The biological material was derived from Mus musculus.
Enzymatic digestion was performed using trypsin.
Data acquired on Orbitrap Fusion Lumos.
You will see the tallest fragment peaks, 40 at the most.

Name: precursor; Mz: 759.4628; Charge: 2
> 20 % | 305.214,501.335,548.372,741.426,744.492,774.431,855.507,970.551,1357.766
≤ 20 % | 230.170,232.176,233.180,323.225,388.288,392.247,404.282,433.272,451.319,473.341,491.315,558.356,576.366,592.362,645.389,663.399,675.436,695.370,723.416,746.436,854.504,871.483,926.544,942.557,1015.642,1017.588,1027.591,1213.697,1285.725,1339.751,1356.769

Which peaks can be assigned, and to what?
y1 +K[TMTpro]	451.319
y2 +P	548.372
y4 +PV	744.492
y7 +GSE	1017.588
b2 +[TMTpro]-PV	501.335
b3 +G	558.356
b4 +S	645.389
b5 +E	774.431
b6 +P	871.483
b7 +V	970.551
y6-18	942.557
a2	473.341
a5	746.436
tag ion	305.214

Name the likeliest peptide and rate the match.
[TMTpro]-PVGSEPVPK[TMTpro]
Reliability: 0.99